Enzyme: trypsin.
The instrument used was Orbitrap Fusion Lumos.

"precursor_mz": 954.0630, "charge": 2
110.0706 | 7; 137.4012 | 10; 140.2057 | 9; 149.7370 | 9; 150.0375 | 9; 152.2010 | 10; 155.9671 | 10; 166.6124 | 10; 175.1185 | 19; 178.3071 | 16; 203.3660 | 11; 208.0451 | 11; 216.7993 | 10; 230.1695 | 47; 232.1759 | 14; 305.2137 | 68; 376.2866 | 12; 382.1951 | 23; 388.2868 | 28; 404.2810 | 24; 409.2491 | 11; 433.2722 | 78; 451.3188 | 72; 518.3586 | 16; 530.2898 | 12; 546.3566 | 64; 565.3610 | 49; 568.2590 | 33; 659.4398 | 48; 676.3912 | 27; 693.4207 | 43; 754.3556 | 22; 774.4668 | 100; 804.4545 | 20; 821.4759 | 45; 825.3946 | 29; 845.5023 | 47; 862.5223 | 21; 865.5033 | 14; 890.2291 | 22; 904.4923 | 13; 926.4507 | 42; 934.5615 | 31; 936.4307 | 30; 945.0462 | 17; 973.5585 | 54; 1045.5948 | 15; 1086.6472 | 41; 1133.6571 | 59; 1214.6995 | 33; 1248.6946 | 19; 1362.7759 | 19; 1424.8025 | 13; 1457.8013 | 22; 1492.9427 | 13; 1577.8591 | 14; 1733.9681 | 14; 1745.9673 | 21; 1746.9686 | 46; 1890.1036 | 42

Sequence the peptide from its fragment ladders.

The neutral mass of the precursor (m/z 954.0630, 2+) is 1906.111 Da.

y series, reading in from the C-terminus, initial value water plus a proton (19.018):
y1 451.3188: +432.3010 = K(+304.21)
y2 565.3610: +114.0422 = N
y3 693.4207: +128.0597 = Q
y4 821.4759: +128.0552 = Q
y5 934.5615: +113.0856 = L/I
y7 1133.6571: +199.0956 = a gap consistent with A + Q
y8 1248.6946: +115.0375 = D
Delta (MH+ - last y): 658.42 = an unassigned stretch

The b-ion series, read from the N-terminus, with a start of 1.007 (one proton):
b1 433.2722: +432.2649 = Q with the terminal +304.21
b2 546.3566: +113.0844 = L/I
b3 659.4398: +113.0832 = L/I
b4 774.4668: +115.0270 = D
b5 845.5023: +71.0355 = A
b6 973.5585: +128.0562 = Q
b7 1086.6472: +113.0887 = L/I
b8 1214.6995: +128.0523 = Q
From the last b ion to the whole peptide (MH+, less water): 674.41 = an unassigned stretch

Peptide matched to the spectrum: [TMTpro]-QLLDAQLQQNK[TMTpro], computed mass 1906.113 Da. The mass differences alone cannot distinguish L from I.

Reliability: 0.99
Explained peaks: intact tag at 305.2137, b1 at 433.2722, y1 at 451.3188, a2 at 518.3586, b2 at 546.3566, y2 at 565.3610, b3 at 659.4398, y3-NH3 at 676.3912, y3 at 693.4207, b4 at 774.4668, y4-NH3 at 804.4545, y4 at 821.4759, b5 at 845.5023, y5 at 934.5615, b6 at 973.5585, y6-NH3 at 1045.5948, b7 at 1086.6472, y7 at 1133.6571, b8 at 1214.6995, y8 at 1248.6946